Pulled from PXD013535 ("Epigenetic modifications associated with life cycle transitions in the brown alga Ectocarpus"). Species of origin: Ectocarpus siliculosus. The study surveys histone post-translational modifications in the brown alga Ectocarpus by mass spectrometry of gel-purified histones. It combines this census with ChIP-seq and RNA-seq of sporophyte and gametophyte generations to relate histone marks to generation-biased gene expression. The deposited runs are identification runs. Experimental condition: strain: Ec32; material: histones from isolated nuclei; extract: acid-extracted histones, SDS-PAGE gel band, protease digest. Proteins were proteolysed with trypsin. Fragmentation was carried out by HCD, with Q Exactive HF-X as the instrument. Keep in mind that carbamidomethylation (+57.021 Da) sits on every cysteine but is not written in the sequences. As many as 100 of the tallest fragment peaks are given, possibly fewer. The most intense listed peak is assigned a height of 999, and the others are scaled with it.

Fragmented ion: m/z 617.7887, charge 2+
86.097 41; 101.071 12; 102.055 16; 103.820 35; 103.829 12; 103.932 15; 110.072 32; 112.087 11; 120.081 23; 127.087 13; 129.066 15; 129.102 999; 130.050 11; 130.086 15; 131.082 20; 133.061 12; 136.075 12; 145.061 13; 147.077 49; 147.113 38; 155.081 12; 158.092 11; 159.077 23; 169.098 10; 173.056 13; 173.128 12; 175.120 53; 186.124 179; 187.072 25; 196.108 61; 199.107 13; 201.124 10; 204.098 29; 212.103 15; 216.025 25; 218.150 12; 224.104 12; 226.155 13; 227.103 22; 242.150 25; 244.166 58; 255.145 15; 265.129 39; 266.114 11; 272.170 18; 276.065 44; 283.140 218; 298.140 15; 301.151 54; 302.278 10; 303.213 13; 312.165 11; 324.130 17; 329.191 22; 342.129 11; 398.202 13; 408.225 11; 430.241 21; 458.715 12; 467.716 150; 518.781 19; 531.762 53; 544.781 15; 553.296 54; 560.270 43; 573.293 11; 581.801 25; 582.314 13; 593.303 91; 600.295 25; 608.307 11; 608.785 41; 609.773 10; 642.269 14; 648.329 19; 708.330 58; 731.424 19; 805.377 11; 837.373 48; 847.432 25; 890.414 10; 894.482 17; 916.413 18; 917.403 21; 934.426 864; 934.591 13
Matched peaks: y1 = 175.120, y2 = 272.170, y3 = 329.191, y4 = 430.241, y5 = 593.303, y6 = 708.330, y7 = 837.373, y8 = 934.426, y8++ = 467.716, y9++ = 531.762, y10++ = 560.270, b2 = 173.056, b3 = 301.151, b4 = 398.202, b6 = 642.269, y1-NH3 = 158.092, y2-NH3 = 255.145, y3-NH3 = 312.165, y8-H2O = 916.413, y8-NH3 = 917.403, y8-H2O++ = 458.715, b3-H2O = 283.140, a2 = 145.061, prec-H2O++ = 608.785, GP-CO internal = 127.087, TG-CO internal = 131.082, GP internal = 155.081, TG internal = 159.077, GK internal = 186.124, PE-CO internal = 199.107, KP internal = 226.155, PE internal = 227.103, PED internal = 342.129, imm. E = 102.055, imm. R-NH3 = 112.087, imm. Y = 136.075
Best hit: N(+0.98)GKPEDYTGPR
ID confidence: 0.99
Chemical formula: C52H79N15O20; Theoretical neutral mass: 1233.5626 Da; Mass error: +0.2 ppm; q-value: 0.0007; Observed mass: 1233.563 Da; Order not shown by the fragments: none